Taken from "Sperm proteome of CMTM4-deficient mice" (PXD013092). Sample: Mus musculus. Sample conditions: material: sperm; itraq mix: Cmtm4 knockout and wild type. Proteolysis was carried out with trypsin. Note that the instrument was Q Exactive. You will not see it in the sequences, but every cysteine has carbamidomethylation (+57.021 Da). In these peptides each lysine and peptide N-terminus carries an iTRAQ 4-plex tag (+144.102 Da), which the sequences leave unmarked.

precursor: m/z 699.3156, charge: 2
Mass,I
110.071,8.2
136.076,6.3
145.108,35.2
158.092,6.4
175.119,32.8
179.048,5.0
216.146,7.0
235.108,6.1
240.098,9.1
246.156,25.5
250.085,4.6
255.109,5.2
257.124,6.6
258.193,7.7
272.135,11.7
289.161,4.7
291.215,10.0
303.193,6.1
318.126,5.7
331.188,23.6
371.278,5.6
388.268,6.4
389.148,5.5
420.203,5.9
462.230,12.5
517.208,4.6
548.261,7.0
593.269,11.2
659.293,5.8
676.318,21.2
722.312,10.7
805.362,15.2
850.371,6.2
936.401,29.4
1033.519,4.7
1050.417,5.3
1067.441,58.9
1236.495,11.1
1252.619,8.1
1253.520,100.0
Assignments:
175.119: y1
289.161: y2
420.203: y3
548.261: y4
676.318: y5
805.362: y6
936.401: y7
1067.441: y8
331.188: b1
462.230: b2
593.269: b3
722.312: b4
850.371: b5
158.092: y1-NH3
272.135: y2-NH3
659.293: y5-NH3
1050.417: y8-NH3
303.193: a1
257.124: int(QQ)
389.148: int(MEQ)
517.208: int(MEQQ)
145.108: cleaved tag
Assignment: WMMEQQMNR
Estimated probability: 0.99
Modified residues: only the fixed ones
Elemental formula: C55[13C]3H92N17[15N]O16S3
Calculated monoisotopic mass: 1396.6172 Da
Precursor error: -0.4 ppm
Intensity explained: 58%
Bonds covered: 8 of 8
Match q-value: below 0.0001
Protein: Dimethylaniline monooxygenase [N-oxide-forming] 2 (Fmo2, Q8K2I3)
Taxon: Mus musculus
Measured neutral mass: 1396.617 Da
Stretches of unproven order: none